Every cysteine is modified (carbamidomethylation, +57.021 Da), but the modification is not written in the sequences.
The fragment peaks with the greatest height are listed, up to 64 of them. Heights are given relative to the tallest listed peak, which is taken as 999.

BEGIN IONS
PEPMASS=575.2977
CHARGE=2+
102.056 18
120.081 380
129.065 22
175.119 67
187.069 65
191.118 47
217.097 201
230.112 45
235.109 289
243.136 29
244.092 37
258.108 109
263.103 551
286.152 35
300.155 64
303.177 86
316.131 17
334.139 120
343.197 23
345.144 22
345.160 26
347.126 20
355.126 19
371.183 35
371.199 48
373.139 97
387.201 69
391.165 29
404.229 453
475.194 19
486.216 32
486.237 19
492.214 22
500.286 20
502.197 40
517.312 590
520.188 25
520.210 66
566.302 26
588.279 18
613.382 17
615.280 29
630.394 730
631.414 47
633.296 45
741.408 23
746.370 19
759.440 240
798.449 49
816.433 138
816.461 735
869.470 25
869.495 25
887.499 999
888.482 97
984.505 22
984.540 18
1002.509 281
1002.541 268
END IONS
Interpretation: FDAGELITQR, very high
Explained intensity: 83%; Backbone bonds with an ion: 9 of 9; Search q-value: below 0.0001; Protein match: Prohibitin 1 (PHB1, P35232); Organism: Homo sapiens; Observed mass: 1148.581 Da; Order not shown by the fragments: none
Peak labels: imm E = 102.056, imm F = 120.081, internal-AG = 129.065, y1 = 175.119, a2 = 235.109, internal-EL = 243.136, internal-DAG = 244.092, internal-AGE = 258.108, b2 = 263.103, y2-NH3 = 286.152, internal-GEL = 300.155, y2 = 303.177, b3-H2O = 316.131, b3 = 334.139, internal-ITQ = 343.197, internal-DAGE = 373.139, y3-NH3 = 387.201, b4 = 391.165, y3 = 404.229, a5 = 492.214, y4-NH3 = 500.286, b5-H2O = 502.197, y4 = 517.312, b5 = 520.210, precursor-H2O^2+ = 566.302, b6-H2O = 615.280, y5 = 630.394, b6 = 633.296, b7 = 746.370, y6 = 759.440, y7-H2O = 798.449, y7 = 816.461, y8-H2O = 869.495, y8 = 887.499, y9-H2O = 984.505, y9 = 1002.509

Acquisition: Derived from Homo sapiens. Tryptic peptides from 4 µg cell lysate, injected onto 2 m monolithic silica C18 capillary column (100 µm i.d.), 8 h gradient at 500 nL/min, TripleTOF 5600. Sample conditions: material: induced pluripotent stem cells; strain: 32R1-P32. Enzymatic digestion was performed using trypsin. Note that the instrument was TripleTOF 5600.